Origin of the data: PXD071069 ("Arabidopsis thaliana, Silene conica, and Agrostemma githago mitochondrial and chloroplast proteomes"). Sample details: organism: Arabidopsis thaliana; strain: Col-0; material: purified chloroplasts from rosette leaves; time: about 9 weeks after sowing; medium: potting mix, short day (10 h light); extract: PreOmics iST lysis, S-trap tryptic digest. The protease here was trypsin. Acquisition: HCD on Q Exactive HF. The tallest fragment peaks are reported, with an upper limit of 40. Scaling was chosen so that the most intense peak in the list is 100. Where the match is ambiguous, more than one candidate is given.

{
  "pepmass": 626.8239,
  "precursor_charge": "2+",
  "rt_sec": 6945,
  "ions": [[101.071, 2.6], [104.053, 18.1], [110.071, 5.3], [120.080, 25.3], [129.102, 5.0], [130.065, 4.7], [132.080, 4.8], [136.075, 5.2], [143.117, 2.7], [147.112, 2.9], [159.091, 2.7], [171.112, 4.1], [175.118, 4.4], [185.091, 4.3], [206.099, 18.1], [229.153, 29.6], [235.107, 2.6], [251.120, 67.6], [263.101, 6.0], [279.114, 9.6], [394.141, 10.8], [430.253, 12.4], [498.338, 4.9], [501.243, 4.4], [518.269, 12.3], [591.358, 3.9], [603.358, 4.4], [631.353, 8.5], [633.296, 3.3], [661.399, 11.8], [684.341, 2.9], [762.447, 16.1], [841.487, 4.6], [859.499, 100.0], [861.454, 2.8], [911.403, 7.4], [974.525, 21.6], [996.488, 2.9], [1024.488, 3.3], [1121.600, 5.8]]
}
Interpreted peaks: y2 +PL 229.153; y4 +RI 498.338; y5 +Y 661.399; y6 +T 762.447; y7 +P 859.499; y7(2+) 430.253; y8 +D 974.525; y9 +F 1121.600; b2 +MF 279.114; b3 +D 394.141; b7 911.403; b8 +I 1024.488; y7-H2O 841.487; a2 251.120; a8 996.488; int FD-CO 235.107; int FD 263.101; int PTYR 518.269; int PTYRI 631.353; M immonium 104.053; F immonium 120.080; Y immonium 136.075
Possible sequences:
1) MFDPTYRIPL | 0.99
Modified residues: none
Calculated mass: 1251.6322 Da
Explained intensity: 82%
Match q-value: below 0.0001
Measured neutral mass: 1251.633 Da